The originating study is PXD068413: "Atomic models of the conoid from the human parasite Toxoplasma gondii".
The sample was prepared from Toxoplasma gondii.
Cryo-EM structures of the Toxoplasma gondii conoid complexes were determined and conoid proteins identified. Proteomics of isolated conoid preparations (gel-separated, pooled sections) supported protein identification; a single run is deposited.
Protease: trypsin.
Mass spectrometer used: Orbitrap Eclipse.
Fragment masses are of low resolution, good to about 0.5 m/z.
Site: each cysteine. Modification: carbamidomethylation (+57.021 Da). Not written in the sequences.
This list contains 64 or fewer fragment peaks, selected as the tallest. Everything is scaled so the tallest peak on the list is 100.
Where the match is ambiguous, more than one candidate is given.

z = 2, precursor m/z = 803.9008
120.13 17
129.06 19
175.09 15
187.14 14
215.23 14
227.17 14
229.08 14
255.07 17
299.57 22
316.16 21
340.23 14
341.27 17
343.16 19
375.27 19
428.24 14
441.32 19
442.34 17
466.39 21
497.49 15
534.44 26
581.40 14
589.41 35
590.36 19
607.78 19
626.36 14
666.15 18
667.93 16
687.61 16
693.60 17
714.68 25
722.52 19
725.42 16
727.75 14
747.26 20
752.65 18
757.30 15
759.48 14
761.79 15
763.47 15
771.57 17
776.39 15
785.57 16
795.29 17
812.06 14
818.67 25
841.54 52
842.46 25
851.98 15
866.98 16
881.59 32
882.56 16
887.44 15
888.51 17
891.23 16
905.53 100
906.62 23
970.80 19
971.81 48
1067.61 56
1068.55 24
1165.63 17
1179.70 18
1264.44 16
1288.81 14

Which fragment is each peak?
y1 +R (175.09) | y5 (581.40) | y9 (905.53) | y11 +M(ox)I (1165.63) | b2 +TL (215.23) | b3 +Q (343.16) | b5 +VM(ox) (589.41) | y9-NH3 (888.51) | a2 (187.14) | p-H2O++ (795.29) | y9 M+1 (906.62)

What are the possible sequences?
TLQVM(ox)IPAGVSDGM(ox)R, 0.99

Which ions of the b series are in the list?
b2, b3 and b5.

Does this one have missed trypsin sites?
The peptide contains none.